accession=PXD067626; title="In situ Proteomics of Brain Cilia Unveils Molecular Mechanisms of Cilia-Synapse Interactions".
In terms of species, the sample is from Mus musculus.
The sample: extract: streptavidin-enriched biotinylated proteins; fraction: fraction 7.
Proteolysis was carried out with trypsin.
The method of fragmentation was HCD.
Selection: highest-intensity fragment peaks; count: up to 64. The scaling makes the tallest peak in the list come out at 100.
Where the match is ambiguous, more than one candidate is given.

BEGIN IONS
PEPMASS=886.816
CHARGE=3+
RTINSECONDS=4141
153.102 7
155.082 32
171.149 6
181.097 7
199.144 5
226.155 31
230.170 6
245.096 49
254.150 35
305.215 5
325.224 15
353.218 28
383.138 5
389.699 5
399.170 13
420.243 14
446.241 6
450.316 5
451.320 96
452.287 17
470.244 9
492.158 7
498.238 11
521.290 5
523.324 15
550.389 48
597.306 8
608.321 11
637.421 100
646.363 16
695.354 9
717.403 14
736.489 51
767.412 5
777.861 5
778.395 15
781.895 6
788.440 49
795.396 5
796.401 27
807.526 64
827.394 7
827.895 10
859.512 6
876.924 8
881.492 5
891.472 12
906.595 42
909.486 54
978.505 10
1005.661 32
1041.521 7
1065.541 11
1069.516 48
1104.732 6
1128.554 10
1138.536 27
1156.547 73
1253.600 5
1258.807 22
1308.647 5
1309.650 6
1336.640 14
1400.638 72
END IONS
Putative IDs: {"(tmtpro)-DTSSTLC(cam)SPM(ox)PGVVVAVSVK(tmtpro)": 0.95}
Modifications: a TMTpro tag on the N-terminus, carbamidomethylation on C7, oxidation on M10 and a TMTpro tag on K20; Chemical formula: C102[13C]14H198N24[15N]4O37S2; Share of listed intensity explained: 81%; Source protein: Propionyl-CoA carboxylase alpha chain, mitochondrial (Pcca, Q91ZA3); Location: 653-672; Neutral mass: 2657.426 Da; Stretches of unproven order: P11-G12
Labelled peaks: y3+ = 637.421 | y1+ = 451.320 | b8+ = 1156.547 | b10+ = 1400.638 | y5+ = 807.526 | b6+ = 909.486 | y4+ = 736.489 | internal-PM(ox) = 245.096 | b7+ = 1069.516 | y2+ = 550.389 | y6+ = 906.595 | internal-PGV = 254.150 | y7+ = 1005.661 | internal-PG = 155.082 | internal-PGVV = 353.218 | b5+ = 796.401 | b8-H2O+ = 1138.536 | y10+ = 1258.807 | internal-PGVVV = 452.287 | b5-H2O+ = 778.395 | internal-PGVVVA = 523.324 | b10-CH4SO+ = 1336.640 | b1+ = 420.243 | internal-PM(ox)PG = 399.170 | b6-H2O+ = 891.472 | internal-PM(ox)PGV = 498.238 | b3+ = 608.321 | a8+ = 1128.554 | b4+ = 695.354 | internal-PM(ox)PGVV = 597.306 | a7+ = 1041.521 | internal-C(cam)SPM(ox) = 492.158 | internal-VV-CO = 171.149 | y8+ = 1104.732 | b9+ = 1253.600 | internal-VV = 199.144 | a6+ = 881.492 | tag ion = 305.215 | b2+ = 521.290